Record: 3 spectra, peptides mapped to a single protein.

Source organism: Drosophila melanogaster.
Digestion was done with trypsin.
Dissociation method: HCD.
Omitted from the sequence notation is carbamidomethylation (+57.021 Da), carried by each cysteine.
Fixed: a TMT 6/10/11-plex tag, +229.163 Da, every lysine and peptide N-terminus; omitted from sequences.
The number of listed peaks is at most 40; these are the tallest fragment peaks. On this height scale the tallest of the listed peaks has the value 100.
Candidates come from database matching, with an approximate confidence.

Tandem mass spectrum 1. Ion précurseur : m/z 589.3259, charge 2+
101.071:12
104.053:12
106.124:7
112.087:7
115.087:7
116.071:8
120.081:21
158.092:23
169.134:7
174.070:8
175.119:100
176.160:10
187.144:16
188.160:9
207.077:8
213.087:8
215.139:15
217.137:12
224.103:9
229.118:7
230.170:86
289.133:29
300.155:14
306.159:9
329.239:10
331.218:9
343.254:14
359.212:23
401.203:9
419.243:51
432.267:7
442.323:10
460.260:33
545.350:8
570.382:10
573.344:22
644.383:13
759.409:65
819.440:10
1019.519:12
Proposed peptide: ETIADIMR, probability 0.99
What each peak is:
104.053  imm M
112.087  imm R-NH3
158.092  y1-NH3
175.119  y1
187.144  int TI-CO
215.139  int TI
229.118  int DI
230.170  tag ion
289.133  y2-NH3
300.155  int IAD
306.159  y2
331.218  a1
359.212  b1
401.203  int TIAD
419.243  y3
432.267  a2
460.260  b2
545.350  a3
573.344  b3
644.383  b4
759.409  b5
819.440  y7

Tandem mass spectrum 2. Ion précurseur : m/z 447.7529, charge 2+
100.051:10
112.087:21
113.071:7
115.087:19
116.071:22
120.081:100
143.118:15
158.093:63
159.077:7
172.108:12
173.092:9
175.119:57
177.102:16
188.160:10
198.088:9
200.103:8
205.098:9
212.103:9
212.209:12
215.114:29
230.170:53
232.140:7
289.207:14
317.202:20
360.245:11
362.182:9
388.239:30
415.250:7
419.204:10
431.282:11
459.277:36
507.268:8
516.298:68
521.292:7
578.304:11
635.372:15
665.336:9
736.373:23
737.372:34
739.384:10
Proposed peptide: SAAGFGR, probability 0.99
What each peak is:
112.087  imm R-NH3
120.081  imm F
158.093  y1-NH3
175.119  y1
177.102  int GF-CO
200.103  int AAG
205.098  int GF
215.114  y2-NH3
230.170  tag ion
232.140  y2
289.207  a1
317.202  b1
360.245  a2
362.182  y3-NH3
388.239  b2
419.204  y4-NH3
431.282  a3
459.277  b3
507.268  y5
516.298  b4
578.304  y6

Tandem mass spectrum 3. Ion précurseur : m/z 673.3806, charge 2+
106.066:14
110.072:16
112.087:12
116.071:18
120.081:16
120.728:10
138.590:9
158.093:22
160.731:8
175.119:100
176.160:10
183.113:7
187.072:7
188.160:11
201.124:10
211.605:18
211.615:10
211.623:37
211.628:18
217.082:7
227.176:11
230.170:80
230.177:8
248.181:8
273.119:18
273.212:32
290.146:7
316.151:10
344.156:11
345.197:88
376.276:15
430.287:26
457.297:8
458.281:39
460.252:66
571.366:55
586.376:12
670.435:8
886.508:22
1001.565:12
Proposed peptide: DILVTDVADR, probability 0.99
What each peak is:
112.087  imm R-NH3
158.093  y1-NH3
175.119  y1
183.113  int VT-H2O
187.072  int AD
201.124  int VT
217.082  int TD
227.176  int IL
230.170  tag ion
273.119  y2-NH3
290.146  y2
316.151  int VTD
344.156  y3-NH3
345.197  b1
430.287  a2
458.281  b2
460.252  y4
571.366  b3
670.435  b4
886.508  b6
1001.565  y9

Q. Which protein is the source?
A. DNA-directed RNA polymerase I subunit RPA1 (RpI1, P91875).